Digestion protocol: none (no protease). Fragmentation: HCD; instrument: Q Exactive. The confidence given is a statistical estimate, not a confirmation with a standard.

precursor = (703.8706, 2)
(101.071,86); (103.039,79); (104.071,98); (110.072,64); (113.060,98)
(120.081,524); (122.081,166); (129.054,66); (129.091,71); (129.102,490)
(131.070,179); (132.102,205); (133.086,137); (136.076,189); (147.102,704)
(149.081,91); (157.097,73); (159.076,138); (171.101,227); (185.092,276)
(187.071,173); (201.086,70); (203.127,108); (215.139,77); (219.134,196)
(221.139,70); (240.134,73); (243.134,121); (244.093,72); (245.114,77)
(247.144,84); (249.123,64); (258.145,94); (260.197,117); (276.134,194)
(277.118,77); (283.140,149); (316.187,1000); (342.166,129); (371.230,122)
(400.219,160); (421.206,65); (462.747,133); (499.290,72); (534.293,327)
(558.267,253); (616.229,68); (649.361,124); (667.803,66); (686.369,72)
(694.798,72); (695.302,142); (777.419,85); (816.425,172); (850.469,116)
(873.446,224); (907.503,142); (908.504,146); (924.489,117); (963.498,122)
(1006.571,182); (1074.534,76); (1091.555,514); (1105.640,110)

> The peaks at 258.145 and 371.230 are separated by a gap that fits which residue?
The gap is 113.085, which matches leucine or isoleucine (L/I), residue mass 113.084.

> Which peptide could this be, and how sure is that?
KEIYPGQFQPSL
ID confidence: 99%
Alternative assignments: none close

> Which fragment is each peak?
101.071 → imm(Q)
120.081 → imm(F)
132.102 → y1
136.076 → imm(Y)
219.134 → y2
240.134 → b2-H2O
258.145 → b2
283.140 → internal PGQ
316.187 → y3
371.230 → b3
534.293 → b4
558.267 → internal PGQFQ
816.425 → b7
873.446 → y8
963.498 → b8
1074.534 → b9-NH3
1091.555 → b9

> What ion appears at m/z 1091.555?
The ion at m/z 1091.555 is b9, corresponding to the first 9 residues (KEIYPGQFQ), charge 1+.

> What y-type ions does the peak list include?
y1, y2, y3 and y8.

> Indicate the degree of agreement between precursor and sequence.
The calculated value is m/z 703.8694, and the resulting error is +1.8 ppm.